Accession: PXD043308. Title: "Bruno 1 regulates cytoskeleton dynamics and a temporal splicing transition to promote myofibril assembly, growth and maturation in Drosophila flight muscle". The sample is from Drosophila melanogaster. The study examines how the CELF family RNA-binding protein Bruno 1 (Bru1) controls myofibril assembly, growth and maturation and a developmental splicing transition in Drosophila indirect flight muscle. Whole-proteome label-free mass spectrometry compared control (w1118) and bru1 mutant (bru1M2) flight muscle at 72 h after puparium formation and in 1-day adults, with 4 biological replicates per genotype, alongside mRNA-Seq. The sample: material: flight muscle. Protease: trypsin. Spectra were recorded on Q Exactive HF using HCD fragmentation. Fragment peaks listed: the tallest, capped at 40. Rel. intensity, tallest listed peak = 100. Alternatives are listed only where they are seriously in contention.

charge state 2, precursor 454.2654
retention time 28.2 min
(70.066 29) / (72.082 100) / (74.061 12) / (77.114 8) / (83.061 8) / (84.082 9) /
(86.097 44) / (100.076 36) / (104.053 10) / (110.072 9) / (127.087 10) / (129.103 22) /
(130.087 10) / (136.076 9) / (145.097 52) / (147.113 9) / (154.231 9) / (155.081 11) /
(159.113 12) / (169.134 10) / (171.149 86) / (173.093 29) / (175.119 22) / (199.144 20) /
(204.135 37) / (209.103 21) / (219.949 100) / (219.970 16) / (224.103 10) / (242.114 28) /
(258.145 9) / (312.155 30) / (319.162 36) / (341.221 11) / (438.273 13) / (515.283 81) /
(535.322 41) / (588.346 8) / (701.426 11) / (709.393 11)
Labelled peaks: {"70.066": "Imm-P", "72.082": "Imm-V", "84.082": "Imm-K-NH3", "129.103": "y1-H2O", "130.087": "y1-NH3", "147.113": "y1", "171.149": "a2", "199.144": "b2", "341.221": "y3", "438.273": "y4", "535.322": "y5", "709.393": "y7"}
First choice: VVSSPPPPK - 0.99
Calculated mass: 906.5175 Da
Precursor error: -1.3 ppm
Backbone bonds with an ion: 5 of 8
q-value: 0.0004
Protein: Protein Obscurin (Obsc, A8DYP0)
Location: 515-523
Measured neutral mass: 906.516 Da